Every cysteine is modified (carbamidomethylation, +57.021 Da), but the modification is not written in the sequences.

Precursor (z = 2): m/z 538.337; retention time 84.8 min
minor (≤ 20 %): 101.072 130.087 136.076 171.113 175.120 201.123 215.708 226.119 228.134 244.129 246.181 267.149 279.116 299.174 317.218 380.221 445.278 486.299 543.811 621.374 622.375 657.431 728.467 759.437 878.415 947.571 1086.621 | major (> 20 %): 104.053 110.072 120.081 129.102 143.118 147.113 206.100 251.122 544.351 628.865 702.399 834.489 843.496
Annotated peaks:
y(1)+ 147.11
y(2)+ 246.18
y(7)+ 834.49
y(8)+ 947.57
y(1)-H2O+ 129.10
y(1)-NH3+ 130.09
imm F 120.08
Hits:
1. KLAAFWLVK: 0.99
Modified residues: none
Explained intensity: 27%
Bond coverage: 4 of 8
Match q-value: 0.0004
Species: Mus musculus
Neutral mass: 1074.659 Da

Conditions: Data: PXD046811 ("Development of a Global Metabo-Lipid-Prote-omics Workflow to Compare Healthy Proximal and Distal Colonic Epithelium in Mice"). Organism of origin: Mus musculus. Proximal and distal colonic epithelium of healthy wild-type mice were compared using a combined metabolomics, lipidomics and proteomics workflow. Each colon region was sampled from four mice in three biopsies each. The proteomics data are label-free. Peptides were generated by digestion with trypsin. MS instrument: Q Exactive HF-X | fragmentation: HCD.